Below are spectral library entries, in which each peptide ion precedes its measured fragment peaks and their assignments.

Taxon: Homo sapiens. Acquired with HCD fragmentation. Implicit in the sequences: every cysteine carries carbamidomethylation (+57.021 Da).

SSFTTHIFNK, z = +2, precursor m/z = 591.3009
110.072 8 immonium H
120.081 100 immonium F
124.607 5
129.066 7
129.103 38 y1-H2O
130.087 15 y1-NH3
130.315 5
133.086 13
147.077 27 a2
147.113 13 y1
148.928 5
154.524 5
175.071 14 b2
197.652 6
207.113 9
215.141 7
223.156 6
226.119 14
261.156 14 y2
273.411 6
304.132 11 b3-H2O
334.932 7
340.163 12 int. TTH
390.322 7
408.224 27 y3
487.834 8
504.271 12 y8^2+
521.307 15 y4
582.796 9 precursor-NH3^2+
599.553 8
658.365 26 y5
661.294 10 b6
759.416 29 y6
760.429 12
774.385 8 b7
775.245 9
860.466 38 y7
1007.529 17 y8
Confidence: confident

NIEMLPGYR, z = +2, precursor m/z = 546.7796
110.072 13
115.087 1
120.081 17
124.040 6
129.103 11
130.066 3
130.087 8
132.081 2
136.076 8 immonium Y
138.092 2
141.066 16
141.103 13
143.118 3
147.113 7
155.082 3 int. PG
155.118 19
157.134 6
158.093 4 y1-NH3
159.077 14
159.092 10
169.134 2
170.059 1
171.113 2
173.129 5
175.087 3
175.119 16 y1
183.113 23
185.092 3
185.129 3
187.072 10
187.145 2
197.129 4
200.140 100 a2
201.124 5
207.089 1
211.108 10 b2-NH3
215.140 4 int. IE-CO
217.137 2
225.099 6
225.122 1 int. IE-H2O
228.135 28 b2
229.119 1
233.095 2 int. EM-CO
233.166 3
235.119 3
243.134 7 int. IE
255.145 2
261.092 3 int. EM
278.151 3
288.172 2
288.204 6
290.155 2
298.137 4
301.131 2
313.165 2
318.146 6 int. PGY
321.157 2 y2-NH3
322.141 3
323.124 4
331.178 3
333.193 7
335.173 4
336.157 2
338.183 2 y2
339.168 2 b3-H2O
340.150 5 b3-NH3
349.188 1
356.165 3 int. IEM-H2O
357.178 20 b3
374.176 2 int. IEM
384.160 3
388.159 3
395.202 5 y3
407.176 2
425.243 2
432.223 6
458.202 2
469.220 2
474.249 2 y4-H2O
475.232 26 y4-NH3
488.218 3 b4
492.258 65 y4
519.293 3
535.289 2
556.252 4
587.333 2
588.319 3 y5-NH3
605.343 19 y5
633.302 2
682.350 4
721.368 1
736.382 43 y6
794.370 3
819.422 2
847.414 12 y7-H2O
849.463 5
865.425 73 y7
893.442 1
906.446 4
988.492 10
Confidence: confident

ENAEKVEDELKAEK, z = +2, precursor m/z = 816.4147
129.103 100 y1-H2O
143.960 6
147.113 17 y1
160.574 6
164.116 6
175.009 6
180.855 5
183.114 7
201.087 9 int. AE
207.741 7
212.140 7
216.825 7
221.579 8
226.083 20 b2-H2O
226.119 13
227.067 7 b2-NH3
240.136 21
244.094 18 b2
252.098 10
258.146 19 y2-H2O
269.126 14
276.158 15 y2
278.154 8
297.121 50 b3-H2O
315.133 14 b3
347.194 52 y3
355.072 17
355.163 15
444.174 12 b4
495.832 9
582.258 13
588.375 13 y5
594.835 13 y10^2+
640.179 11
653.331 20 b6-H2O
668.331 12
686.344 14 y12-NH3^2+
717.413 20 y6
735.411 75
740.827 11
758.367 11
797.409 18
799.403 53
807.409 34 precursor-H2O^2+
807.906 57 precursor-NH3^2+
832.442 18 y7
914.440 13
961.488 19 y8
1060.548 66 y9
1188.643 16 y10
1505.269 15
Confidence: confident